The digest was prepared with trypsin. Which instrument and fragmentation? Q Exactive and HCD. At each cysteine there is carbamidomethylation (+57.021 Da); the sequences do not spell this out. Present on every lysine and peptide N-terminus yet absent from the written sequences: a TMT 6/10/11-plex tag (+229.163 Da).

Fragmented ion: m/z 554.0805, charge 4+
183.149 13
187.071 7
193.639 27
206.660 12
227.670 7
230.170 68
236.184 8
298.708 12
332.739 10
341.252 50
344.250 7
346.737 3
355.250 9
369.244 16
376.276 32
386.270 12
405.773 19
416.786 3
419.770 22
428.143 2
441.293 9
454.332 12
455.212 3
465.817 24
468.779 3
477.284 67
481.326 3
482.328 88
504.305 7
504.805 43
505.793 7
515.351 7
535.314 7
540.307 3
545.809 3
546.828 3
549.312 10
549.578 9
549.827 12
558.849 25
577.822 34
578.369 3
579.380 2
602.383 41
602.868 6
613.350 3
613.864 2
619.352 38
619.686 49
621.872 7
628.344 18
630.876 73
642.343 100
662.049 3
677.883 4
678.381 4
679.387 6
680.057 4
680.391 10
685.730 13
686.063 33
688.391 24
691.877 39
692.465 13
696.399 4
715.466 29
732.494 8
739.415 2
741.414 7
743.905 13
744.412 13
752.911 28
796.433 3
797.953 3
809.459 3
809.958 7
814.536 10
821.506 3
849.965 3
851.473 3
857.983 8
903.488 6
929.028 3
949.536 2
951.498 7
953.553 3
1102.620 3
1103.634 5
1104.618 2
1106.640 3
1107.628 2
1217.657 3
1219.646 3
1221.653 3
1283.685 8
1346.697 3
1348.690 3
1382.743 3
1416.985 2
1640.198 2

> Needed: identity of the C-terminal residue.
K, lysine.

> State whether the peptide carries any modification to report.
No, none.

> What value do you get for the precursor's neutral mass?
2212.293 Da, where the mass equals 4 times (m/z − 1.00728).

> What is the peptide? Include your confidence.
RIPIEDGSGEVVLSRK
Match confidence: 0.99

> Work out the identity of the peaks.
187.07 internal-GE | 193.64 b1^2+ | 230.17 cleaved tag | 298.71 b3^2+ | 346.74 b4-NH3^2+ | 355.25 b4^2+ | 376.28 y1 | 386.27 b1 | 419.77 b5^2+ | 455.21 internal-PIED | 465.82 y6^2+ | 477.28 b6^2+ | 482.33 b2-NH3 | 505.79 b7^2+ | 515.35 y2-NH3 | 540.31 b8-H2O^2+ | 549.31 b8^2+ | 549.58 precursor-H2O^4+ | 549.83 precursor-NH3^4+ | 558.85 y8^2+ | 577.82 b9^2+ | 579.38 b3-NH3 | 602.38 y3-NH3 | 613.35 b15^3+ | 621.87 y10-H2O^2+ | 630.88 y10^2+ | 642.34 b10^2+ | 679.39 y11-H2O^2+ | 688.39 y11^2+ | 691.88 b11^2+ | 692.47 b4-NH3 | 715.47 y4-NH3 | 732.49 y4 | 741.41 b12^2+ | 743.91 y12-H2O^2+ | 744.41 y12-H2O^2+ iso1 | 752.91 y12^2+ | 797.95 b13^2+ | 809.46 y13^2+ | 814.54 y5-NH3 | 821.51 b5-NH3 | 857.98 y14^2+ | 953.55 b6 | 1283.69 b10 | 1382.74 b11

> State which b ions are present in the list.
b1, b3, b4, b5, b6, b7, b8, b9, b10, b11, b12, b13 and b15.

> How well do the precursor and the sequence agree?
The calculated m/z comes out at 554.0809, for an error of -0.7 ppm.